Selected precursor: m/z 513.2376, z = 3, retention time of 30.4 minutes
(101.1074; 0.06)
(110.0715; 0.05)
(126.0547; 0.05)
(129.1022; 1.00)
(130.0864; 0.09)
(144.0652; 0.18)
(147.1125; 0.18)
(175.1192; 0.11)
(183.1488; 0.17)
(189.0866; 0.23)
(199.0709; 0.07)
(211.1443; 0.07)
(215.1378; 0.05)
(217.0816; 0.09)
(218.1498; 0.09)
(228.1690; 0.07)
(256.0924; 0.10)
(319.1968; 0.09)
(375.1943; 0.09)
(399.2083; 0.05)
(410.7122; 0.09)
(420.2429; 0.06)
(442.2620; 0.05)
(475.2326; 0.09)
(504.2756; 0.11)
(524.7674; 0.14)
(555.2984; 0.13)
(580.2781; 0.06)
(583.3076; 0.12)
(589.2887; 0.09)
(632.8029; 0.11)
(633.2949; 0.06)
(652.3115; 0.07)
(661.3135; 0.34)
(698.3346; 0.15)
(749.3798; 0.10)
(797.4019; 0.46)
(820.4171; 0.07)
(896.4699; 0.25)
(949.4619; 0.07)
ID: DTGSEVEAH[+57.0215]GVSHR
Probability correct: 0.75
Peak annotations: 661.3135 y12^2, 189.0866 a2, 524.7674 y9^2, 555.2984 y5, 632.8029 y11^2, 175.1192 y1, 256.0924 b3-H2O, 749.3798 y6, 589.2887 y10^2, 217.0816 b2, 475.2326 y8^2, 375.1943 y6^2, 410.7122 y7^2, 820.4171 y7, 949.4619 y8, 199.0709 b2-H2O, 652.3115 y12-H2O^2, 580.2781 y10-H2O^2, 399.2083 y3, 110.0715 imm. H

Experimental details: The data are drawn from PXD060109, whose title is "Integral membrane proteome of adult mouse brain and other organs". Biological source: Mus musculus. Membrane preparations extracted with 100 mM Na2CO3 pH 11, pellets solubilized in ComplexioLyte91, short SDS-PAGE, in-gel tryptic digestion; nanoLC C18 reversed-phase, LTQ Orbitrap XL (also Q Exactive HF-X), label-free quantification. Sample conditions: genotype: wild type; material: bladder; extract: integral membrane fraction (carbonate-extracted); time: adult. The protein sample was treated with trypsin for digestion.